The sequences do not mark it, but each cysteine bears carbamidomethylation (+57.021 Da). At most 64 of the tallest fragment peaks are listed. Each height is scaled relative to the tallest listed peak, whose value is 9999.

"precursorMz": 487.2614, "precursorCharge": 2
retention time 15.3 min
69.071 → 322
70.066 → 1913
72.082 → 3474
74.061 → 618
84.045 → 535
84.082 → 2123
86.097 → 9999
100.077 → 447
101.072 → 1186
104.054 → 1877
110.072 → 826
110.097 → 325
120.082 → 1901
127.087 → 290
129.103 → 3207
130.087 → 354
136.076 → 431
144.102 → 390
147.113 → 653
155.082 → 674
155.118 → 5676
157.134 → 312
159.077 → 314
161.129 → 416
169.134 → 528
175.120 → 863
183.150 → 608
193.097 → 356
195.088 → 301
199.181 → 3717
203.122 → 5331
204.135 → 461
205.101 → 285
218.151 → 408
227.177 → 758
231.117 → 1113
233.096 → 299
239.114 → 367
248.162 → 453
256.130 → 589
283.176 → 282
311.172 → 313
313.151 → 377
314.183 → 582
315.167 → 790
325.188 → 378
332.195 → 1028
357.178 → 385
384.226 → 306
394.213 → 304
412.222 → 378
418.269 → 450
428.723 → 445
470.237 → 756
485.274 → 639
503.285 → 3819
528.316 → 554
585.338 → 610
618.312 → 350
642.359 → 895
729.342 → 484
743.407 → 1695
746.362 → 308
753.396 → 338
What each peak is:
m/z 147.113: y1+
m/z 204.135: y2+
m/z 332.195: y3+
m/z 528.316: y5+
m/z 585.338: y6+
m/z 642.359: y7+
m/z 743.407: y8+
m/z 231.117: b2+
m/z 129.103: y1-H2O+
m/z 130.087: y1-NH3+
m/z 314.183: y3-H2O+
m/z 315.167: y3-NH3+
m/z 428.723: y9-H2O++
m/z 203.122: a2+
m/z 311.172: internal GGPV
m/z 313.151: internal TGGP
m/z 325.188: internal PVQ
m/z 70.066: Imm-P
m/z 72.082: Imm-V
m/z 74.061: Imm-T
m/z 84.045: Imm-Q-NH3
m/z 84.082: Imm-K-NH3
m/z 101.072: Imm-Q
m/z 104.054: Imm-M
Putative IDs:
1) VMTGGPVQGK [99%]
Molecular formula: C41H72N12O13S | Monoisotopic mass: 972.5063 Da | Mass error: +2.0 ppm | Intensity explained: 43% | Cleavages seen: 7 of 9 | From protein: Hydrazine synthase subunit alpha (kuste2861, Q1Q0T2) | Protein's organism: Kuenenia stuttgartiensis | Observed mass: 972.508 Da | Order not shown by the fragments: V1-M2, P6-V7

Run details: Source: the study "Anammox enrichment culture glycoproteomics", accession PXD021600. Species listed for the study: Candidatus Kuenenia stuttgartensis and Candidatus Brocadia sapporoensis. Experimental condition: material: enrichment culture biomass. Proteolytic enzyme: trypsin. MS instrument: Q Exactive | fragmentation: HCD.